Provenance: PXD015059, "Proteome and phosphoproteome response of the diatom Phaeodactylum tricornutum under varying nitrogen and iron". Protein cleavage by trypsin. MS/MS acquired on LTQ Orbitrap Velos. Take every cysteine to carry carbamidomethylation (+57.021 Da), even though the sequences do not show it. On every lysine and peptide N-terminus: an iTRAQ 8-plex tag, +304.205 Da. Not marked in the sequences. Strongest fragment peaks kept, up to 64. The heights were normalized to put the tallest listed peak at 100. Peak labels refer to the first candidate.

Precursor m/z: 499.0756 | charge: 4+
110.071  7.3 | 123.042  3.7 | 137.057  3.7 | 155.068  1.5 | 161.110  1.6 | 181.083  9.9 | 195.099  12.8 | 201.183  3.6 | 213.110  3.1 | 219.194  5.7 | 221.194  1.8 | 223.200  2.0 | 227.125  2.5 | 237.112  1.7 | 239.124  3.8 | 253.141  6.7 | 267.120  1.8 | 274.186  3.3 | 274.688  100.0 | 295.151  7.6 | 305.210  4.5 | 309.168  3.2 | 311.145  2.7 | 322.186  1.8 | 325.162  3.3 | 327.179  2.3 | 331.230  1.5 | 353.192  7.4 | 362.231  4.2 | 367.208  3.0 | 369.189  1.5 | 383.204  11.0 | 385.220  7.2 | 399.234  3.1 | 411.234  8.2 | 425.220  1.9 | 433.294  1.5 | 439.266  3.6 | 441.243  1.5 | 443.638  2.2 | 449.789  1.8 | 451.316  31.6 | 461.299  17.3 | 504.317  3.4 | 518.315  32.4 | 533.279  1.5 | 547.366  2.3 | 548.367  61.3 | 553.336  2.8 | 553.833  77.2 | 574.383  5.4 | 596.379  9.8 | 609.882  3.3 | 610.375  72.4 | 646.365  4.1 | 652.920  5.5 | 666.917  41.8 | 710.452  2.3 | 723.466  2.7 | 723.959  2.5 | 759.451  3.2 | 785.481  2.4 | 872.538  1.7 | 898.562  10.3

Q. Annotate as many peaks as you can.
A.
451.32 y1 +K
548.37 y2 +P
274.69 y2^2
331.23 y3^2 +L
710.45 y10^2
362.23 b1 +G
461.30 b2 +V
574.38 b3 +L
785.48 b5 +PN
898.56 b6 +I
518.32 b7^2 +H
553.83 b8^2 +A
610.38 b9^2 +I
666.92 b10^2 +L
723.47 b11^2 +L
322.19 internal IHA
533.28 internal PNIHA
646.37 internal PNIHAI
110.07 imm H
305.21 whole tag

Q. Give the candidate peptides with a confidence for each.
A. GVLPNIHAILLPK (very strong, 99%)

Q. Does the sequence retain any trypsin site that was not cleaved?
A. No missed cleavages.

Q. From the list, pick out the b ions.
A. b1, b2, b3, b5, b6, b7, b8, b9, b10 and b11.

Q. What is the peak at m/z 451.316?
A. m/z 451.316 is assigned as y1, that is, the last residue (K), charge 1+.

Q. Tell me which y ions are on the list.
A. y1, y2, y3 and y10.